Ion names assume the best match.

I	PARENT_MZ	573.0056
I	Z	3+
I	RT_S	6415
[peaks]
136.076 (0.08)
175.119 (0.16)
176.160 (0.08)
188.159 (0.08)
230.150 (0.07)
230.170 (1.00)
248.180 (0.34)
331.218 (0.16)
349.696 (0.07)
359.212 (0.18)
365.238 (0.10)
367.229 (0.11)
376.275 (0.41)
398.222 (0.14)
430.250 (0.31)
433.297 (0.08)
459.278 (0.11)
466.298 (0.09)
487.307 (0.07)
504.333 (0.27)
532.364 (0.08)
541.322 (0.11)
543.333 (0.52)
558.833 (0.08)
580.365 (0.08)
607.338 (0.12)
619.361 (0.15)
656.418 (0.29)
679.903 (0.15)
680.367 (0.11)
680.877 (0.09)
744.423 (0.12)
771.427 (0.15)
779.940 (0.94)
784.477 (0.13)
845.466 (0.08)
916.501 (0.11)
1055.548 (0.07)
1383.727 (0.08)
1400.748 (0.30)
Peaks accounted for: 376.275 [y1] | 504.333 [y2] | 619.361 [y3] | 679.903 [y10++] | 359.212 [b1] | 430.250 [b2] | 543.333 [b3] | 656.418 [b4] | 784.477 [b5] | 607.338 [b9++] | 487.307 [y2-NH3] | 845.466 [y5-NH3] | 916.501 [y6-NH3] | 331.218 [a1] | 230.170 [cleaved tag]
Putative IDs:
1) [TMT6plex]-EALLQASRDQK[TMT6plex] [0.99]
Modifications: a TMT 6/10/11-plex tag on the N-terminus and a TMT 6/10/11-plex tag on K11
Molecular formula: C68[13C]8H131N19[15N]2O23
Precursor mass error: +0.8 ppm
Bonds covered: 8 of 10
Protein: Moesin (MSN, P26038)
Residues: 401-411
Organism: Homo sapiens
Neutral mass: 1715.995 Da
Stretches of unproven order: A6-R8

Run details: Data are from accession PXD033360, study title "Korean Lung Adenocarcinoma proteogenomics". organism=Homo sapiens. Proteins were proteolysed with trypsin. Acquisition: HCD on Q Exactive.